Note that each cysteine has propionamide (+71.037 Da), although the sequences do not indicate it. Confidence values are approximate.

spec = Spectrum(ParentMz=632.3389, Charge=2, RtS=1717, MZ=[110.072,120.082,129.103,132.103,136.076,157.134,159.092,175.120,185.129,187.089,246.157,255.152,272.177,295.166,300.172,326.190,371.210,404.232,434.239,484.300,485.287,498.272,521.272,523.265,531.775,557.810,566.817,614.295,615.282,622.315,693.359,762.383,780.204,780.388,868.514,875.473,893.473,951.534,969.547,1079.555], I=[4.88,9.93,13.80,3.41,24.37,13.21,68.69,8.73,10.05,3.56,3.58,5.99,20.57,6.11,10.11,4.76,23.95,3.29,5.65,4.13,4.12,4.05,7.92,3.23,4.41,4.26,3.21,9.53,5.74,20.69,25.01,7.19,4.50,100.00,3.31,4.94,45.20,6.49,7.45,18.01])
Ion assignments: 175.120 [y1] | 434.239 [y4] | 521.272 [y5] | 622.315 [y6] | 693.359 [y7] | 780.388 [y8] | 893.473 [y9] | 1079.555 [y10] | 185.129 [b2] | 371.210 [b3] | 484.300 [b4] | 762.383 [y8-H2O] | 875.473 [y9-H2O] | 531.775 [y10-NH3^2+] | 157.134 [a2] | 272.177 [int. LW-CO] | 300.172 [int. LW] | 159.092 [imm. W]
First choice: ALWLSATSGTTR
Confidence: 99%
Modifications: none
Formula: C55H90N16O18
Calculated monoisotopic mass: 1262.6619 Da
Share of listed intensity explained: 74%
Bond coverage: 8 of 11
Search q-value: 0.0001
Protein match: Transcriptional regulator, GntR family (SAMN02745219_00333, A0A1M6B7C8)
Measured neutral mass: 1262.663 Da
Residues the ladder does not order: A1-L2, G9-T11

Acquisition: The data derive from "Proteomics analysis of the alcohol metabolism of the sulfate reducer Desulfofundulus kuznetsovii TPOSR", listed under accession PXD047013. Sampled organism(s): Desulfofundulus sp. TPOSR. Sample conditions: strain: TPOSR (DSM 110707); genome: GCF_011393055.1; material: cells; treatment: lactate (20 mM) as electron donor; time: mid-exponential phase. Proteins were cut into peptides with trypsin. Spectra were acquired by HCD fragmentation; the instrument was Orbitrap Exploris 480.